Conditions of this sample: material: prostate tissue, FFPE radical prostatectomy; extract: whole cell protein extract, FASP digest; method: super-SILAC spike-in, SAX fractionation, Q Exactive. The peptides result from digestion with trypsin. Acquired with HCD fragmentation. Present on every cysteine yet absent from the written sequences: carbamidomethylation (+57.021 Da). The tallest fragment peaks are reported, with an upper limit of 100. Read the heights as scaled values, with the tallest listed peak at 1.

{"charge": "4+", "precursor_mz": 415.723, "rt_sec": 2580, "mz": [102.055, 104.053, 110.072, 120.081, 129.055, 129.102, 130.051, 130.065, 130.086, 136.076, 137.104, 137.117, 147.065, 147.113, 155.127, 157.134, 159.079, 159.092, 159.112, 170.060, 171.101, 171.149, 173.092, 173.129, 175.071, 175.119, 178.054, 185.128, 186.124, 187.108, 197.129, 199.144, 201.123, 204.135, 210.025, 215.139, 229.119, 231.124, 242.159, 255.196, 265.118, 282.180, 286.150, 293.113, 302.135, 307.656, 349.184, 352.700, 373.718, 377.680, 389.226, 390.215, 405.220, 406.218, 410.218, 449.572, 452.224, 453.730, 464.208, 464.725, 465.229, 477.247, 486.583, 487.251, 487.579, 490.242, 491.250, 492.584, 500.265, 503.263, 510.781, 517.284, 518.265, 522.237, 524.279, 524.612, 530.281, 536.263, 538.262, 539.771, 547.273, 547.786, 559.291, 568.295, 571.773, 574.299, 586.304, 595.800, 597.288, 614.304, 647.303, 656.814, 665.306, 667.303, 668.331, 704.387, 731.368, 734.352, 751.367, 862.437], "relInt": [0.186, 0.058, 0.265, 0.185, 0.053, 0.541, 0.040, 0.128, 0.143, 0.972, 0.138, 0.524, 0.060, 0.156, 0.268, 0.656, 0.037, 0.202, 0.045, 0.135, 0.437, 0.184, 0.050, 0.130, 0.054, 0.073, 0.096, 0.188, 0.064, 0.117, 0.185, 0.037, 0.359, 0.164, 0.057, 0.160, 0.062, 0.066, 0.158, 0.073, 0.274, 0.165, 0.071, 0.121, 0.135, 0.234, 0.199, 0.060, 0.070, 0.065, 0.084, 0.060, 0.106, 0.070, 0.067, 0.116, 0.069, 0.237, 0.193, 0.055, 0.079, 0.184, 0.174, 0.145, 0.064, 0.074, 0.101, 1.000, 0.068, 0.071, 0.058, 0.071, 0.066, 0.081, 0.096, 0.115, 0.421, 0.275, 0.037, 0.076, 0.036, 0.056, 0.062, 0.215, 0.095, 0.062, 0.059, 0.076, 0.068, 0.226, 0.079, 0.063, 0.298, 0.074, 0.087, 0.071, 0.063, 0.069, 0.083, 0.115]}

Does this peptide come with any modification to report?
No, there is none to report.

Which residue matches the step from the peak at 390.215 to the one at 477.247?
Delta = 87.032; match: serine (S) (residue mass 87.032).

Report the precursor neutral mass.
Neutral mass = 4 × (m/z − 1.00728) = 1658.863 Da.

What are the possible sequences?
ALERPYTSKHSWGK
Confidence: 99%

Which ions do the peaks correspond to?
102.06 E immonium; 110.07 H immonium; 129.10 y1-H2O; 130.09 y1-NH3; 136.08 Y immonium; 147.11 y1; 157.13 a2; 159.09 W immonium; 185.13 b2; 186.12 y2-H2O; 187.11 y2-NH3; 204.14 y2; 307.66 y5++; 390.22 y3; 406.22 y7-H2O++; 449.57 y11+++; 477.25 y4; 492.58 y12+++; 530.28 y13+++; 538.26 y9-H2O++; 547.27 y9++; 595.80 y10++; 597.29 y5-NH3; 614.30 y5